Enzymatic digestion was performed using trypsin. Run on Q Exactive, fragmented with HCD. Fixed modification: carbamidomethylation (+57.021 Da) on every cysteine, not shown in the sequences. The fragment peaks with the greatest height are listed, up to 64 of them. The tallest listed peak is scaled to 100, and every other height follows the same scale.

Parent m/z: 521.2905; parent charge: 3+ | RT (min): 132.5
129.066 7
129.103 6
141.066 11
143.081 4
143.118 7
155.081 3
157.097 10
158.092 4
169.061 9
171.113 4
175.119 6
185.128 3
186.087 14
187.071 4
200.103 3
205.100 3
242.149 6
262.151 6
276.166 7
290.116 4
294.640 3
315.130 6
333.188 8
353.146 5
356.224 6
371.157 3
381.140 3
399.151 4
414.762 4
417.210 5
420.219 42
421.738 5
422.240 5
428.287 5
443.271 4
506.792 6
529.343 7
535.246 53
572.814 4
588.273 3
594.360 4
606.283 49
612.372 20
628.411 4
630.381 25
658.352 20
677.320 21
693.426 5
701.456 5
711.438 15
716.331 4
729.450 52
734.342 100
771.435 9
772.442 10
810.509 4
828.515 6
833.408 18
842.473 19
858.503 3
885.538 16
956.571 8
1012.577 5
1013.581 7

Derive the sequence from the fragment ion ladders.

The precursor at m/z 521.2905 with charge 3+ has a neutral mass of 1560.850 Da.

Starting from water plus a proton (19.018), the y series reads from the C-terminus:
y1 175.119: +156.101 = R
y2 262.151: +87.032 = S
y3 333.188: +71.037 = A
y4 420.219: +87.031 = S
y5 535.246: +115.027 = D
y6 606.283: +71.037 = A
y7 677.320: +71.037 = A
y8 734.342: +57.022 = G
y9 833.408: +99.066 = V
Taking the last y ion from MH+ leaves 728.45 = a gap, left open

In the b series, reading runs from the N-terminus and begins at a proton (1.007):
b(n) 428.287: +427.280 = a gap, left open
b(n) 630.381: +202.094 = tentatively A + M, or T + T, order unknown
b(n) 729.450: +99.069 = V
b(n) 828.515: +99.065 = V
b(n) 885.538: +57.023 = G
b(n) 956.571: +71.033 = A

So far the sequence reads [gap 427.280][gap 202.094]VVGAADSASR, with masses in place of the unread parts.

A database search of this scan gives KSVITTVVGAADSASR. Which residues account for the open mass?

- KSVI: calculated 427.279, observed 427.280
- TT: calculated 202.095, observed 202.094
Peptide mass: 1560.847 Da (calculated).

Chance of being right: 99%
Annotation:
- y1, 175.119
- y2, 262.151
- y3, 333.188
- y4, 420.219
- y5, 535.246
- y6, 606.283
- y7, 677.320
- y8, 734.342
- y9, 833.408
- y9(2+), 417.210
- b4, 428.287
- b6, 630.381
- b7, 729.450
- b8, 828.515
- b8(2+), 414.762
- b9, 885.538
- b9(2+), 443.271
- b10, 956.571
- y1-17, 158.092
- y6-18, 588.273
- y6-18(2+), 294.640
- y8-18, 716.331
- b6-18, 612.372
- b7-18, 711.438
- b7-18(2+), 356.224
- b8-18, 810.509
- a7, 701.456
- int(GA), 129.066
- int(VG-28), 129.103
- int(AA), 143.081
- int(VG), 157.097
- int(AD), 187.071
- int(GAA), 200.103
- int(GAAD), 315.130